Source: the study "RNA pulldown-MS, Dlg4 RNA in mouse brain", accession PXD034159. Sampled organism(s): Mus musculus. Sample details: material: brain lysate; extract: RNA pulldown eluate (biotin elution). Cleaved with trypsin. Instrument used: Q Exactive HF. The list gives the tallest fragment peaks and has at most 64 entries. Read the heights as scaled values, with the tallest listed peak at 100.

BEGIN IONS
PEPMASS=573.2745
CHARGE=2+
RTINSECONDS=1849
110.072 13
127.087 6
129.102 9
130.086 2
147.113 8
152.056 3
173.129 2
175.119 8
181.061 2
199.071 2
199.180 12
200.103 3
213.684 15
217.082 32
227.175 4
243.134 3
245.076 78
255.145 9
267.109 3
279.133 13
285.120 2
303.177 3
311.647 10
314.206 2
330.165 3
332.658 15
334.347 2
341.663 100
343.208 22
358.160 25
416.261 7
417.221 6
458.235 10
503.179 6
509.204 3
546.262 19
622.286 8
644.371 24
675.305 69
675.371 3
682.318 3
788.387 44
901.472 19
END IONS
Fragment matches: y1+ at 175.119, y2+ at 303.177, y3+ at 417.221, y4+ at 546.262, y5+ at 675.305, y6+ at 788.387, y7+ at 901.472, b2+ at 245.076, b3+ at 358.160, a2+ at 217.082, a3+ at 330.165, internal LI-CO at 199.180, internal LI at 227.175, internal EL at 243.134
Best match: DELIEENQR (0.99)
Mods: none; Monoisotopic mass: 1144.5360 Da; Mass error: -1.4 ppm; Matched intensity: 51%; Bonds covered: 7 of 8; Source protein: Leucine-rich repeat flightless-interacting protein 2 (Lrrfip2, A0A668KLE1)